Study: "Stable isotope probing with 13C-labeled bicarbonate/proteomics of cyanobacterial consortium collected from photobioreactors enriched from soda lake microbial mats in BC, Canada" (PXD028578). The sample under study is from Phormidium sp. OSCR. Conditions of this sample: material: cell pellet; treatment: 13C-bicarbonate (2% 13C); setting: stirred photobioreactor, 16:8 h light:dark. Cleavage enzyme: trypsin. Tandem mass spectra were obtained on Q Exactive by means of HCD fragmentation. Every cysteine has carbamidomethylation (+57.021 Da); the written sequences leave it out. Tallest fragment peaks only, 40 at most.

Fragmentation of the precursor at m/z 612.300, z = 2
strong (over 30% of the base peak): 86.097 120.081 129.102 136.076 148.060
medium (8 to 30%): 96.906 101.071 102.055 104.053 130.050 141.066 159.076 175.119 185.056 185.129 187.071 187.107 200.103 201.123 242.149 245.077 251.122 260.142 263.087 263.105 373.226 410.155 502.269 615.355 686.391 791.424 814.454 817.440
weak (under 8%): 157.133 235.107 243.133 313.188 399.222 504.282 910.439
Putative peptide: MKLELAQFDE
Probability: 0.99
PTMs: none
Formula: C54H86N12O18S
Calculated mass: 1222.5904 Da
Intensity explained: 63%
Bonds covered: 8 of 9
Precursor neutral mass: 1222.585 Da
Cleavage: one end was not made by the enzyme
Residues the ladder does not order: M1-K2
Matched peaks:
- 86.097: immonium L/I
- 101.071: immonium Q
- 102.055: immonium E
- 104.053: immonium M
- 120.081: immonium F
- 130.050: y1-H2O
- 148.060: y1
- 157.133: internal LA-CO
- 185.129: internal LA
- 200.103: internal AQ
- 243.133: internal LE
- 245.077: y2-H2O
- 260.142: b2
- 263.087: y2
- 313.188: internal LAQ
- 373.226: b3
- 410.155: y3
- 502.269: b4
- 615.355: b5
- 686.391: b6
- 814.454: b7